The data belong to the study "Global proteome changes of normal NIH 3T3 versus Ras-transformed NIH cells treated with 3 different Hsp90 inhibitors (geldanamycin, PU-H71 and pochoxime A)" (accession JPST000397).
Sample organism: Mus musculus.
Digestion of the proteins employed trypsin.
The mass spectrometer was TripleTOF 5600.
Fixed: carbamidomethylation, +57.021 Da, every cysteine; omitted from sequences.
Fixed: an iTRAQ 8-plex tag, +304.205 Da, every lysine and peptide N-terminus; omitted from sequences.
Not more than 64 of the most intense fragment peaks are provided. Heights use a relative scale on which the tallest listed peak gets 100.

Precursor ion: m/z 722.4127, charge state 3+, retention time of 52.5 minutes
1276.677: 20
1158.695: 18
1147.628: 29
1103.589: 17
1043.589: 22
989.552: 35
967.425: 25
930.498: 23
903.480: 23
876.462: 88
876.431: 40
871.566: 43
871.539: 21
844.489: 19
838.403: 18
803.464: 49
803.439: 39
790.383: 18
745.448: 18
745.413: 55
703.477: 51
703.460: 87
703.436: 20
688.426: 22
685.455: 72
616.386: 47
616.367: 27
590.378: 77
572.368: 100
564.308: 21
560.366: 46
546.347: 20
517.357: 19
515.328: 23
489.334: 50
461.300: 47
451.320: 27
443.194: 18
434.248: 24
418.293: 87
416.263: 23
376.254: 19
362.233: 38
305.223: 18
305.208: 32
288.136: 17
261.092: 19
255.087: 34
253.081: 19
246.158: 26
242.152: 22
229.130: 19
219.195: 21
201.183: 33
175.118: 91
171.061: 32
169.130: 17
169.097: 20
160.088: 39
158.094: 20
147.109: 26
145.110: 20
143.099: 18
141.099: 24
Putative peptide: IATIPAFGTIMETVIQR
Confidence: 0.99
Close rivals: nothing close
Modified residues: only the fixed ones
Formula: C91[13C]7H165N24[15N]O27S
Theoretical neutral mass: 2164.2233 Da
Mass error: -3.2 ppm
Matched intensity: 48%
Bond coverage: 13 of 16
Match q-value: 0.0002
Species: Mus musculus
Observed mass: 2164.216 Da
Annotated peaks:
1276.677: 20 "y11-H2O"
1158.695: 18 "b9-H2O"
1147.628: 29 "y10"
1103.589: 17 "unassigned"
1043.589: 22 "unassigned"
989.552: 35 "y8"
967.425: 25 "unassigned"
930.498: 23 "unassigned"
903.480: 23 "unassigned"
876.462: 88 "y7"
876.431: 40 "unassigned"
871.566: 43 "b6"
871.539: 21 "unassigned"
844.489: 19 "unassigned"
838.403: 18 "unassigned"
803.464: 49 "unassigned"
803.439: 39 "unassigned"
790.383: 18 "unassigned"
745.448: 18 "unassigned"
745.413: 55 "y6"
703.477: 51 "unassigned"
703.460: 87 "b4"
703.436: 20 "unassigned"
688.426: 22 "unassigned"
685.455: 72 "b4-H2O"
616.386: 47 "y5"
616.367: 27 "unassigned"
590.378: 77 "b3"
572.368: 100 "b3-H2O"
564.308: 21 "unassigned"
560.366: 46 "unassigned"
546.347: 20 "unassigned"
517.357: 19 "unassigned"
515.328: 23 "y4"
489.334: 50 "b2"
461.300: 47 "unassigned"
451.320: 27 "unassigned"
443.194: 18 "unassigned"
434.248: 24 "unassigned"
418.293: 87 "b1"
416.263: 23 "y3"
376.254: 19 "unassigned"
362.233: 38 "unassigned"
305.223: 18 "unassigned"
305.208: 32 "unassigned"
288.136: 17 "unassigned"
261.092: 19 "int ME"
255.087: 34 "unassigned"
253.081: 19 "unassigned"
246.158: 26 "unassigned"
242.152: 22 "int IQ"
229.130: 19 "unassigned"
219.195: 21 "unassigned"
201.183: 33 "unassigned"
175.118: 91 "y1"
171.061: 32 "unassigned"
169.130: 17 "unassigned"
169.097: 20 "int PA"
160.088: 39 "unassigned"
158.094: 20 "y1-NH3"
147.109: 26 "unassigned"
145.110: 20 "unassigned"
143.099: 18 "unassigned"
141.099: 24 "unassigned"